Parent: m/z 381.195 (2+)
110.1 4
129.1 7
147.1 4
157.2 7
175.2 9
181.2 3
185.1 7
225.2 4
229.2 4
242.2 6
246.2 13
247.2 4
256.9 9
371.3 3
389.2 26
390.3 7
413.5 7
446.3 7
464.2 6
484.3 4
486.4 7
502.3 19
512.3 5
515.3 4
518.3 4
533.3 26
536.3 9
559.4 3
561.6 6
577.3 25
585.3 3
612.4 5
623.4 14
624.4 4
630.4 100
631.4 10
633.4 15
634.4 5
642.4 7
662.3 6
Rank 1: MPSGELK (confidence 0.90)
Monoisotopic mass: 760.3789 Da
Explained intensity: 55%
Bond coverage: 6 of 6
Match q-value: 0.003
Protein match: Large ribosomal subunit protein uL2 (rplB, Q6MJ17)
Residues: 176-182
Organism: Bdellovibrio bacteriovorus
Neutral mass: 760.375 Da
Residues whose order the peaks leave open: none
Ions assigned: y1-H2O = 129.1 | y1 = 147.1 | b2 = 229.2 | y2-H2O = 242.2 | y3-H2O = 371.3 | y3 = 389.2 | y3 M+1 = 390.3 | y4 = 446.3 | b5-H2O = 484.3 | b5 = 502.3 | y5-H2O = 515.3 | y5 = 533.3 | y6-H2O = 612.4 | y6 = 630.4 | y6 M+1 = 631.4

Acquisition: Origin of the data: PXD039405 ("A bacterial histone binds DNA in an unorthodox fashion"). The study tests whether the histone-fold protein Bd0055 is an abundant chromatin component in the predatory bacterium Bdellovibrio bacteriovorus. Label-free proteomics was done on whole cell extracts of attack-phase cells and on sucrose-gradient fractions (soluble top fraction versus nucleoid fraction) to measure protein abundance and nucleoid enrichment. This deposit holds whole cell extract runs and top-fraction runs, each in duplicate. Sample conditions: organism: Bdellovibrio bacteriovorus; material: cells; extract: sucrose gradient top fraction (soluble cytosolic proteins); method: LTQ Orbitrap Velos, CID, 120 min stepped gradient. Proteins were digested with trypsin. Peptide fragmentation: CID. Fragment tolerance: 0.5 m/z.